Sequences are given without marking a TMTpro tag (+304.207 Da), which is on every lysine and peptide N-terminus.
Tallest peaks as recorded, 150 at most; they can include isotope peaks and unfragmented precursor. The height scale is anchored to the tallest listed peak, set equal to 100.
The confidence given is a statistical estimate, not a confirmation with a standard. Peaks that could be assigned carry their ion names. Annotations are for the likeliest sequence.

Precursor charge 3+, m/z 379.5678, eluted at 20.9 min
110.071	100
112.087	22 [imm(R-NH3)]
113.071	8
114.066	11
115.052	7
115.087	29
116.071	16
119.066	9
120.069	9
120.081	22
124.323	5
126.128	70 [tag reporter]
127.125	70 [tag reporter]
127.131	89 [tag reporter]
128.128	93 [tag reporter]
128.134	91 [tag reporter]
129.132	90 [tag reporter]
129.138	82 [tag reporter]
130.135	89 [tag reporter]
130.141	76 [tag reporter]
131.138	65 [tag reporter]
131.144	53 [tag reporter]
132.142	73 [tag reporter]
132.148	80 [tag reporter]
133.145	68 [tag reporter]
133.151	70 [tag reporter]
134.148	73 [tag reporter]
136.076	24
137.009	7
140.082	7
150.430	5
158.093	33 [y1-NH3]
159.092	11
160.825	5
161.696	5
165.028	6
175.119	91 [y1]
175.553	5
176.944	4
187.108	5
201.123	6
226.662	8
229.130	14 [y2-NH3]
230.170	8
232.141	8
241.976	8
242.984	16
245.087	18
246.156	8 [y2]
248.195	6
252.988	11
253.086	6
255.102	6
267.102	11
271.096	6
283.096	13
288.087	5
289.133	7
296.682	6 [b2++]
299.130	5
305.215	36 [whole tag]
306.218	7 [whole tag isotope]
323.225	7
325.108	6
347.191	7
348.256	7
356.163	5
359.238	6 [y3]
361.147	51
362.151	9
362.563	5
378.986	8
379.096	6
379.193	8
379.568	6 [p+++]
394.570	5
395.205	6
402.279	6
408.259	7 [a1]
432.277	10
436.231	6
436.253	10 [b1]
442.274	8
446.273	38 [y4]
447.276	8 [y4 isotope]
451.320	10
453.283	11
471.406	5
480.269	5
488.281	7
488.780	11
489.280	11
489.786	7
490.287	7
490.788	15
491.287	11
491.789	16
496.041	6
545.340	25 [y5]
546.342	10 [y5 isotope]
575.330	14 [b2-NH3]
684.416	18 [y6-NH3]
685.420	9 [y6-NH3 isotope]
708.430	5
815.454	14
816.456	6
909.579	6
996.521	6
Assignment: MRVSLAR
Certainty: 99%
PTMs: only the fixed ones; Elemental formula: C42[13C]7H90N14[15N]2O12S; Theoretical neutral mass: 1135.6820 Da; Matched intensity: 68%; Cleavages seen: 6 of 6; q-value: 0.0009; Taxon: Homo sapiens; Precursor neutral mass: 1135.682 Da; Order not shown by the fragments: none

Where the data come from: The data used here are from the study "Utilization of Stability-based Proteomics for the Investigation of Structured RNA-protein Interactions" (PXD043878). The sample was sourced from Homo sapiens. The enzyme used for digestion was trypsin. Which instrument and fragmentation? Orbitrap Exploris 480 and HCD.